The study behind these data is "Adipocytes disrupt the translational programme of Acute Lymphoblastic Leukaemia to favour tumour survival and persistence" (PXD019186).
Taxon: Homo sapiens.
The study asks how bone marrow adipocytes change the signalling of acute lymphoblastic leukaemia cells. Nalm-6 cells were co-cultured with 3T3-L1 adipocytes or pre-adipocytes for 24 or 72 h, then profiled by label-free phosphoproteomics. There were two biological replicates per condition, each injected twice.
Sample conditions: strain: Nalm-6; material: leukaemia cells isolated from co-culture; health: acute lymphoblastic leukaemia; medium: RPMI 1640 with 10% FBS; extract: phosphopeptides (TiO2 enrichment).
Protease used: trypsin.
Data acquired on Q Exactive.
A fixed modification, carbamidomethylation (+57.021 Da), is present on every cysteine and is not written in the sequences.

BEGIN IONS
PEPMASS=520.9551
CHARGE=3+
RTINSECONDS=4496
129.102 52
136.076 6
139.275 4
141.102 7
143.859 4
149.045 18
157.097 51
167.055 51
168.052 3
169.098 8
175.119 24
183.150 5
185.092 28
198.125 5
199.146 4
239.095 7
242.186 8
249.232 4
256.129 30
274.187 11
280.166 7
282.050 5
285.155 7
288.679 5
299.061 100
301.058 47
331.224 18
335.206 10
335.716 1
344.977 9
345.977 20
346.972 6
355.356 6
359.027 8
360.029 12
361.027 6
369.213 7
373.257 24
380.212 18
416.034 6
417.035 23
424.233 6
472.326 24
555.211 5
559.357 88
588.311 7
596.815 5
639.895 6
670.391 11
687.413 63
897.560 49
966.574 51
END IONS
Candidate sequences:
  SPALKS(ph)PLQSVVVR (confidence 99%)
Calculated monoisotopic mass: 1559.8436 Da
Precursor error: -0.1 ppm
Bonds covered: 10 of 13
Organism: Homo sapiens
Residues the ladder does not order: S1-P2, K5-S6, P7-L8
Assignments: y1+ at 175.119 | y2+ at 274.187 | y3+ at 373.257 | y4+ at 472.326 | y5+ at 559.357 | y6+ at 687.413 | y8+ at 897.560 | b2+ at 185.092 | b3+ at 256.129 | b4+ at 369.213 | y6-NH3+ at 670.391 | y6-H2O++ at 335.206 | y9-H3PO4+ at 966.574 | y10-NH3++ at 588.311 | y12-H3PO4++ at 639.895 | a2+ at 157.097 | int(PA-CO) at 141.102 | int(PA) at 169.098 | int(LK) at 242.186